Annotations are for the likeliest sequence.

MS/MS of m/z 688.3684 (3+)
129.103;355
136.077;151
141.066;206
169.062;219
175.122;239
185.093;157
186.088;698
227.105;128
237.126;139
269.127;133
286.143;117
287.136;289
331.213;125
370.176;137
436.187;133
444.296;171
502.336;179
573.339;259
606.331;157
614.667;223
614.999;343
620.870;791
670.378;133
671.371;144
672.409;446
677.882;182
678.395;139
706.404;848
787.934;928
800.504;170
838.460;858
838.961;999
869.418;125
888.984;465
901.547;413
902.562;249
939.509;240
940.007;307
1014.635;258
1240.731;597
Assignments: 136.077 -> Y immonium; 169.062 -> b2-NH3; 175.122 -> y1; 186.088 -> b2; 227.105 -> internal PE; 269.127 -> b3-H2O; 287.136 -> b3; 331.213 -> y3; 370.176 -> b4-H2O; 436.187 -> internal TYGN; 444.296 -> y4; 573.339 -> y5; 620.870 -> y11²⁺; 672.409 -> y6; 706.404 -> y13²⁺; 787.934 -> y14²⁺; 800.504 -> y7; 838.460 -> y15²⁺; 838.961 -> y15²⁺ isotope; 888.984 -> y16²⁺; 901.547 -> y8; 939.509 -> y17²⁺; 940.007 -> y17²⁺ isotope; 1014.635 -> y9; 1240.731 -> y11
Plausible peptides:
1. ANTTTYGNPELTKVEIGVR	0.99
Modifications: none
Formula: C89H147N25O31
Explained intensity: 78%
Bonds covered: 14 of 18
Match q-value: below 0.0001
From protein: Hydroxylamine reductase (hcp, A0A8S0W699)
Location: 215-233
Taxon: Acididesulfobacillus acetoxydans
Neutral mass: 2062.083 Da

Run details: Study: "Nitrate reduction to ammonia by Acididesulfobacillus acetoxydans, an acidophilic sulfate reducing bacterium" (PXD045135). The material is from Acididesulfobacillus acetoxydans. Proteins were proteolysed with trypsin. Mass spectrometer Orbitrap Exploris 480, fragmentation HCD.